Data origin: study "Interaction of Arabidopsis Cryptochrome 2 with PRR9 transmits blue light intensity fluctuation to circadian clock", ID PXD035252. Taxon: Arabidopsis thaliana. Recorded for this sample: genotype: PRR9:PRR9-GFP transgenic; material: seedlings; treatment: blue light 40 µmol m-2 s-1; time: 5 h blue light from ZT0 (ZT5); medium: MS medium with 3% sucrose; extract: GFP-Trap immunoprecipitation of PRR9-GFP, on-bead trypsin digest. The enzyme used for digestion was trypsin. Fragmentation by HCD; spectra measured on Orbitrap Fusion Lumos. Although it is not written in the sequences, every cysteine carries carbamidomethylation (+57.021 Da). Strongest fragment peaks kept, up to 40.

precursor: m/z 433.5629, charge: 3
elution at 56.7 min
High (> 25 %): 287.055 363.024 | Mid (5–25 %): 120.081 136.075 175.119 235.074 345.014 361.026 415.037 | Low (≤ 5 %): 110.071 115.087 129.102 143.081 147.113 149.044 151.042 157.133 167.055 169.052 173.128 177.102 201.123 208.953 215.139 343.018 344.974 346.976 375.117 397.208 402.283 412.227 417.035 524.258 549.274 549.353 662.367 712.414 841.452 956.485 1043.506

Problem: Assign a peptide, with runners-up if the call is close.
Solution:
1. AALSDEYFVKR [99%]

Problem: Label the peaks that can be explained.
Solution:
115.087,a(2)
120.081,immonium F
136.075,immonium Y
143.081,b(2)
175.119,y(1)
402.283,y(3)
412.227,y(6)-H2O++
549.353,y(4)
712.414,y(5)
841.452,y(6)
956.485,y(7)
1043.506,y(8)